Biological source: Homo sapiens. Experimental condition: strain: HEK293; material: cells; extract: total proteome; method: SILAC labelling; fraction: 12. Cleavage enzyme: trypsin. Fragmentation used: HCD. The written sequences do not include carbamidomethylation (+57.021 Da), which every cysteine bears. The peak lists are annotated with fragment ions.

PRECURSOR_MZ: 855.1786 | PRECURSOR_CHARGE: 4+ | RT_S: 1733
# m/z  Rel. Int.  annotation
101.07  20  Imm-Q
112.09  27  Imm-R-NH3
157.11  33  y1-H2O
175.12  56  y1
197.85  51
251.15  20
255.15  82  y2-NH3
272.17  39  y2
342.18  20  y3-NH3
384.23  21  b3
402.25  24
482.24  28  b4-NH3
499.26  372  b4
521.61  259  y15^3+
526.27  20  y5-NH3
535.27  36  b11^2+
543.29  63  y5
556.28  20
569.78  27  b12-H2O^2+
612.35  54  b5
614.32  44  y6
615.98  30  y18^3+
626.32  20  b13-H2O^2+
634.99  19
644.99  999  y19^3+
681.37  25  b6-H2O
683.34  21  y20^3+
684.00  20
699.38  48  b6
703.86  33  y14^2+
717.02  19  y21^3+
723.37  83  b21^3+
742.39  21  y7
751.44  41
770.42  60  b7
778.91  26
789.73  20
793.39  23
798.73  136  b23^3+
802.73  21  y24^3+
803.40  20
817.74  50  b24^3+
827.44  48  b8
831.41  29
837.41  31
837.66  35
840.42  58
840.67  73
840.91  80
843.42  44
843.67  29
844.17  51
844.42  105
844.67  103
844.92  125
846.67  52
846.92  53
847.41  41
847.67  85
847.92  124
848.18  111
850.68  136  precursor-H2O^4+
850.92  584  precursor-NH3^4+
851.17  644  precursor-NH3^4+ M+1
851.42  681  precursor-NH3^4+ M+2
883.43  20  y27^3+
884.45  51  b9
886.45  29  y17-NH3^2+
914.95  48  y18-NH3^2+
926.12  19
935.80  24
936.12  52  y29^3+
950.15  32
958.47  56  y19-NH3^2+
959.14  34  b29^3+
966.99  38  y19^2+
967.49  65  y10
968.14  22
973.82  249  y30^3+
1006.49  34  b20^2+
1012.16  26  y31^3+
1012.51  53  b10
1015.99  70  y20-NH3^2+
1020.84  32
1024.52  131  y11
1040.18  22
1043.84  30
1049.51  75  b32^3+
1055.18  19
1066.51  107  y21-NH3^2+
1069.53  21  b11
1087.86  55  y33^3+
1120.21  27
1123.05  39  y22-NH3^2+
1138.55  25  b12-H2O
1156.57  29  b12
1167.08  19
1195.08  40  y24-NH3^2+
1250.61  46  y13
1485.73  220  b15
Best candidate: RVQDLSAGGQGSLTDSGPERRPEGPGAQAPSSPR (99%)
Molecular formula: C139H229N49O52
Precursor mass error: +2.1 ppm
Intensity explained: 79%
Protein match: Alpha-taxilin (TXLNA, P40222)
Precursor neutral mass: 3416.685 Da
Residues whose order the peaks leave open: V2-Q3, G17-E19, P22-E23, P25-A27, P30-S32